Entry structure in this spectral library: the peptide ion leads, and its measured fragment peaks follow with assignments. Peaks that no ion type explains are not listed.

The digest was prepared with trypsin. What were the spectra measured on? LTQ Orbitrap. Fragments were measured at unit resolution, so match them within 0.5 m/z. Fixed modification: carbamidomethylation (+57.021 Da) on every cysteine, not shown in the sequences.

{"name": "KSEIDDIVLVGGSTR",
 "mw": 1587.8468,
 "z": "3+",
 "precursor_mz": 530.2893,
 "masses": [327.2, 363.3, 420.3, 421.3, 450.8, 477.3, 478.3, 507.5, 557.0, 576.3, 577.4, 585.5, 657.6, 689.5, 900.4, 1013.5, 1014.6],
 "heights": [4, 5, 44, 6, 6, 90, 18, 23, 100, 15, 5, 73, 5, 6, 8, 13, 7],
 "annotation": ["b3-H2O", "y3", "y4", "y4 iso1", "b8++", "y5", "y5 iso1", "b9++", "b10++", "y6", "y6 iso1", "b11++", "b13++", "y7", "b8", "b9", "b9 iso1"]}
ID confidence: 99%